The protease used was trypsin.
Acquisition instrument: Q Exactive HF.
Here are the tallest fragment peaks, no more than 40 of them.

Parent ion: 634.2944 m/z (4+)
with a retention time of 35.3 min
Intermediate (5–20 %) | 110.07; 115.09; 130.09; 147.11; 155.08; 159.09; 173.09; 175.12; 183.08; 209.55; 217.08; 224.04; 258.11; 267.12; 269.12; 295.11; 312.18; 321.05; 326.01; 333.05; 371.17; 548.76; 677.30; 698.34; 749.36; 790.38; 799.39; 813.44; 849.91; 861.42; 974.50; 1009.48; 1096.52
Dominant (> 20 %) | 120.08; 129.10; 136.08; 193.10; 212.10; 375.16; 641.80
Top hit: EAGYPNGFTTTLWSSHNHSTAQK (prob. 90%)
Modified residues: none
Precursor error: -5.4 ppm
Bond coverage: 8 of 22
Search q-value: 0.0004
Order taken from the database: E1-G3, Y4-F8, S15-Q22
Annotation:
110.07,immonium H
120.08,immonium F
129.10,y1-H2O
130.09,y1-NH3
136.08,immonium Y
147.11,y1
159.09,immonium W
173.09,a2
183.08,b2-H2O
212.10,int(PN)
258.11,b3
269.12,int(PNG)
375.16,int(YPN)
548.76,y10 2+
641.80,y11 2+
698.34,y12 2+
790.38,y14-H2O 2+
799.39,y14 2+
849.91,y15 2+
1009.48,y9
1096.52,y10